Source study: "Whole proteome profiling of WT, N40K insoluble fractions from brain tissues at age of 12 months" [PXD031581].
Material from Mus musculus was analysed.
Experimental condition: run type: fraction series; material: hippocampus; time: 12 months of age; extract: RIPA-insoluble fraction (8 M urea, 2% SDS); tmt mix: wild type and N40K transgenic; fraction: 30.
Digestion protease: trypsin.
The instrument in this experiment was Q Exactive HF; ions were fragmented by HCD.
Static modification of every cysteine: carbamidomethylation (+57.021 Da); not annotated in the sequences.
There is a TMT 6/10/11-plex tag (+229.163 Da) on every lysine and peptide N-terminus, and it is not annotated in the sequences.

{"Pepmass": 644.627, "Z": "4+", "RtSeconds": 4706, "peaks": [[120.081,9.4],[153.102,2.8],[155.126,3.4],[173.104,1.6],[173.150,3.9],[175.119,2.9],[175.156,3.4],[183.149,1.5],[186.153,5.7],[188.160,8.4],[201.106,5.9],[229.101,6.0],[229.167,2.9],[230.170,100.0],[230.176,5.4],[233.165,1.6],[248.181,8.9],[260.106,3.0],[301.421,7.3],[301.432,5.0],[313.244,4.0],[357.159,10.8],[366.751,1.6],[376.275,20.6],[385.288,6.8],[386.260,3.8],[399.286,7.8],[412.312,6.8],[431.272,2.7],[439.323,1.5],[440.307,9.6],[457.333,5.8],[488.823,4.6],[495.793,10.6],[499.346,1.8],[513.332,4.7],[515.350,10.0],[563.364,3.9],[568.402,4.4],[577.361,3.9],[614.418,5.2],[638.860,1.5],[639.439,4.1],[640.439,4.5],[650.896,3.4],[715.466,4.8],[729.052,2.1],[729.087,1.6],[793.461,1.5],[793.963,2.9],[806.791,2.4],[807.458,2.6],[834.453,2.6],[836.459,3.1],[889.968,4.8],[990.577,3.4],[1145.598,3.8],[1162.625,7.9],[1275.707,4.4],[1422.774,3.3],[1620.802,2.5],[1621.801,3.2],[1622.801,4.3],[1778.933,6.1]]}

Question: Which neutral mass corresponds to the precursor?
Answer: The calculation (m/z − 1.00728) × 4 returns 2574.479 Da.

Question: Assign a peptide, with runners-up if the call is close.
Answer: {"PIKPMQFLGDEETVRK": "99%"}

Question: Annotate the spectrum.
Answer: imm. F (120.081); tag ion (230.170); int(PMQ) (357.159); y4(2+) (366.751); y1 (376.275); b3(2+) (399.286); a2 (412.312); y5(2+) (431.272); b2 (440.307); y6(2+) (495.793); b5(2+) (513.332); y2-NH3 (515.350); int(IKP) (568.402); b6(2+) (577.361); y3-NH3 (614.418); b7(2+) (650.896); y4-NH3 (715.466); b10(2+) (793.461); b10(2+) iso1 (793.963); y13(2+) (889.968); y6 (990.577); y8-NH3 (1145.598); y8 (1162.625); y9 (1275.707); y10 (1422.774); y13 (1778.933)